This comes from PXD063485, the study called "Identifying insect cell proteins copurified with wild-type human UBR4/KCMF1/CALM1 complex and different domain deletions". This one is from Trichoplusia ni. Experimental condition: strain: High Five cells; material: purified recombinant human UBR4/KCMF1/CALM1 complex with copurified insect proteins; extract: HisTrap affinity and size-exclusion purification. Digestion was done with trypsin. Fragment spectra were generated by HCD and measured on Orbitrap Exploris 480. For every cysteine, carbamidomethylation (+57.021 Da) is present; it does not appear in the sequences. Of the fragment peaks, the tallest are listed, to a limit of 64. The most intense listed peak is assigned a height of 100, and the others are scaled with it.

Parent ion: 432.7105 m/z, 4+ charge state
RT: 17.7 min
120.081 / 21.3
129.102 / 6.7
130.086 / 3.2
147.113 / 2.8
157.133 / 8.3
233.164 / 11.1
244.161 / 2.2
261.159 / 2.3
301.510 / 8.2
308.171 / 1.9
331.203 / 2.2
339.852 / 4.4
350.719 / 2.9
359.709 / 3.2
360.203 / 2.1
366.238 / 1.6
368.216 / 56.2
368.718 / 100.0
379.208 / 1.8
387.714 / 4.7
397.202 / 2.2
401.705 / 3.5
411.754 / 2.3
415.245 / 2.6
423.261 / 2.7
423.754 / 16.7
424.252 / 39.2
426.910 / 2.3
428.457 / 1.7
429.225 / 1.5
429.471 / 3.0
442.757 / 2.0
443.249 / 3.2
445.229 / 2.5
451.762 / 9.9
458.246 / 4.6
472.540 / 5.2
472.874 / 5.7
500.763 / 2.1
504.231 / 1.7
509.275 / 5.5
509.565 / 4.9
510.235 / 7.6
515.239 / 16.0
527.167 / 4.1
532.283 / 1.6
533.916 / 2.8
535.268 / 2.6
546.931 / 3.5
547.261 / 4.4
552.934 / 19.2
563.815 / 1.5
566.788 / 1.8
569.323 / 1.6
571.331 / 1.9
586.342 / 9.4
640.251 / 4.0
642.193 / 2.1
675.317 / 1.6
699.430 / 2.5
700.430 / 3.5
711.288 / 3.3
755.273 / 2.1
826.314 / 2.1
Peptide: none found